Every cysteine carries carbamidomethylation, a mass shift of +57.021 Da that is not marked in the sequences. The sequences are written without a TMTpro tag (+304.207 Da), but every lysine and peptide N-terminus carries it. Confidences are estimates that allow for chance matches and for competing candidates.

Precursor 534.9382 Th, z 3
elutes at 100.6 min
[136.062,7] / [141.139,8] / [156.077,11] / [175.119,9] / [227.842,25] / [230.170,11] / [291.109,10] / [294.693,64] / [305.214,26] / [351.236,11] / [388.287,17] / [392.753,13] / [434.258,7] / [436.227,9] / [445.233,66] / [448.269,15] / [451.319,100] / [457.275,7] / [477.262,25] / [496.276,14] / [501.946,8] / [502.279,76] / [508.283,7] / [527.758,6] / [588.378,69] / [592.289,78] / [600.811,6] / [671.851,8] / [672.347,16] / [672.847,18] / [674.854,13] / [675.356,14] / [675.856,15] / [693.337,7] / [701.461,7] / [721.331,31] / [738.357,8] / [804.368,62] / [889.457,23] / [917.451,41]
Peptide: GDDET(ph)LHK
Confidence: 0.99
Calculated mass: 1601.7947 Da; Precursor mass error: -1.2 ppm; Bond coverage: 6 of 7; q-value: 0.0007; Measured neutral mass: 1601.793 Da
Explained peaks: y2++ (294.693), cleaved tag (305.214), y3++ (351.236), y4-H3PO4++ (392.753), y1 (451.319), y5-H3PO4++ (457.275), b2 (477.262), precursor-H3PO4+++ (502.279), b7-H3PO4++ (527.758), y2 (588.378), b3 (592.289), a4 (693.337), y3 (701.461), b4 (721.331), b5-H3PO4 (804.368), b6-H3PO4 (917.451)

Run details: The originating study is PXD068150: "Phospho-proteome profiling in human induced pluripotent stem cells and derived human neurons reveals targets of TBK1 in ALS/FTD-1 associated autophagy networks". Material from Homo sapiens was analysed. The proteins were cleaved with trypsin. The experiment used HCD for fragmentation.